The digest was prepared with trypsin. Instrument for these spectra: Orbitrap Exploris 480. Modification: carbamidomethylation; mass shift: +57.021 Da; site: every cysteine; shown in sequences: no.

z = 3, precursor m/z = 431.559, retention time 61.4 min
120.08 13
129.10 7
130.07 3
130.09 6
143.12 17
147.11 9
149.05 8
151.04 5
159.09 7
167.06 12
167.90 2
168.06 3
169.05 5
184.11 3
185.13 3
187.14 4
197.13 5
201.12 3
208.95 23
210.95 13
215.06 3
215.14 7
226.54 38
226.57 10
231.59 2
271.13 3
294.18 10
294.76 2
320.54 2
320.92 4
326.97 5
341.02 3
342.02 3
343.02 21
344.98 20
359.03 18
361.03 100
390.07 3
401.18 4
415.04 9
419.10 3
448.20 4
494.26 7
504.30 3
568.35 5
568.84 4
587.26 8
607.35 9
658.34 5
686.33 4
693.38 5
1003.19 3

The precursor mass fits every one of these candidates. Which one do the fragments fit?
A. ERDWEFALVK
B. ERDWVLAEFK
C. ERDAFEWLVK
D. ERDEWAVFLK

B
b and y ions with a match: 3 for A, 7 for B, 2 for C and 2 for D.

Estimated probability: 0.99
What each peak is: 120.08 immonium F, 129.10 y1-H2O, 130.09 y1-NH3, 147.11 y1, 159.09 immonium W, 294.18 y2, 401.18 b3, 494.26 y4, 587.26 b4, 607.35 y5, 658.34 a5, 686.33 b5